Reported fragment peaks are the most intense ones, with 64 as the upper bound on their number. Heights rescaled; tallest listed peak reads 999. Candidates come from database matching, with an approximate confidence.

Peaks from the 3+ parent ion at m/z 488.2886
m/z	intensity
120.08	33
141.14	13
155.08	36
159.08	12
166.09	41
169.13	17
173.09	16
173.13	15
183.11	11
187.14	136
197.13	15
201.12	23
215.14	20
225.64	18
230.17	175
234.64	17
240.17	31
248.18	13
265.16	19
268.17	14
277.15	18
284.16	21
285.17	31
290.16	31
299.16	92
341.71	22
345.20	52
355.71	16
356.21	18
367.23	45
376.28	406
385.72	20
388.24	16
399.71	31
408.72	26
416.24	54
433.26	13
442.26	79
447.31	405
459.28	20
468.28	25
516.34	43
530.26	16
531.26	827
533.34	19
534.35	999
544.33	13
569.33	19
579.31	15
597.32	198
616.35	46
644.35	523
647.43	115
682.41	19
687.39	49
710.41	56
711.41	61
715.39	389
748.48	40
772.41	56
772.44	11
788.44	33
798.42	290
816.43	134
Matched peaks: 376.28 is y1 +K(tmt), 447.31 is y2 +A, 534.35 is y3 +S, 647.43 is y4 +I, 748.48 is y5 +T, 345.20 is b1 +(tmt)-D, 416.24 is b2 +A, 531.26 is b3 +D, 644.35 is b4 +L, 715.39 is b5 +A, 816.43 is b6 +T, 516.34 is y3-H2O, 798.42 is b6-H2O, 388.24 is a2, 616.35 is a4, 687.39 is a5, 788.44 is a6, 155.08 is int(AT-H2O), 159.08 is int(SA), 173.09 is int(AT), 173.13 is int(IS-CO), 183.11 is int(IS-H2O), 187.14 is int(TI-CO), 197.13 is int(TI-H2O), 201.12 is int(IS), 215.14 is int(TI), 230.17 is whole tag
First choice: (tmt)-DADLATISAK(tmt)
Probability: 0.99
Other candidates: none
PTMs: a TMT 6/10/11-plex tag on the N-terminus and a TMT 6/10/11-plex tag on K10
Molecular formula: C58[13C]8H113N13[15N]2O21
Mass error: -0.3 ppm
Intensity explained: 80%
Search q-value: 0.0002
Protein match: LD45195p (Non2, Q9VZY0)
Protein positions: 19-28
Measured neutral mass: 1461.844 Da
Order taken from the database: none

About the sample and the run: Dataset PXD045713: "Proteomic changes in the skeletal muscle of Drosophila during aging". Origin (species): Drosophila melanogaster. The sample: run type: fraction series; strain: w1118; material: thorax (skeletal muscle), male; mixed conditions: age 1 week and 8 weeks; fraction: 12. The enzyme used for digestion was trypsin. Mass spectrometer Orbitrap Fusion, fragmentation HCD.